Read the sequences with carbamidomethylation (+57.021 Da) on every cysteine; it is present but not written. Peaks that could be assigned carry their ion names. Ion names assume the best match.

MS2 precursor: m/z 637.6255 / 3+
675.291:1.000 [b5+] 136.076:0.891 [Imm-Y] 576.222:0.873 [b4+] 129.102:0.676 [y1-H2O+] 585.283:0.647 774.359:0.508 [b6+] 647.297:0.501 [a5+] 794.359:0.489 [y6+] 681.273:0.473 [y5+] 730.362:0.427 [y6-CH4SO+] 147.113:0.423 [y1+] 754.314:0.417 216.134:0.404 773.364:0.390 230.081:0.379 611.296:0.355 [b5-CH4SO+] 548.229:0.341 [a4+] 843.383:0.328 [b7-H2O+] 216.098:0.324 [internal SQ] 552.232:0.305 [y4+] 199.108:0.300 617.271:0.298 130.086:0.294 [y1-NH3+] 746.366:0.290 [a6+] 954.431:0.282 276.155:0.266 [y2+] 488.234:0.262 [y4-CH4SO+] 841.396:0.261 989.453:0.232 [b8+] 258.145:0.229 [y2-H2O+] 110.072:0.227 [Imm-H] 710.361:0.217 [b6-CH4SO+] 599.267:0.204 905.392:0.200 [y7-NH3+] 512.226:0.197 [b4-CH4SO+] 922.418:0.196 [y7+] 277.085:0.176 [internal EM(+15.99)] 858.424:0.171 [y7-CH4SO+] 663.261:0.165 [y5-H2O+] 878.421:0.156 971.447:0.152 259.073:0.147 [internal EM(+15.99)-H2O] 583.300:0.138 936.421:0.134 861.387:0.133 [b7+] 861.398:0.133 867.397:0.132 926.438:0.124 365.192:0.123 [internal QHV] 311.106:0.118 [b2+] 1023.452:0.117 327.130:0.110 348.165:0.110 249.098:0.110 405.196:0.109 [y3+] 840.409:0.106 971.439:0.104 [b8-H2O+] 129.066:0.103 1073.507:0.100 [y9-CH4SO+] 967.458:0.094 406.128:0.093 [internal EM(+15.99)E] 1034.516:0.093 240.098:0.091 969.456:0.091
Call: YM(+15.99)QHVVSQQLEM(+15.99)EEK 0.99
Modifications: oxidation on M2 and oxidation on M12 | Elemental formula: C80H127N21O29S2 | Monoisotopic mass: 1909.8550 Da | Precursor mass error: -0.2 ppm | Bond coverage: 12 of 14 | Observed mass: 1909.855 Da | Order not shown by the fragments: Y1-M2, Q3-H4

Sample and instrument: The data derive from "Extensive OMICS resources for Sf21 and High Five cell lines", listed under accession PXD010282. Organisms in this study: Spodoptera frugiperda and Trichoplusia ni. Protease: trypsin. Fragment m/z values are singly charged equivalents where a charge could be assigned, and as recorded otherwise.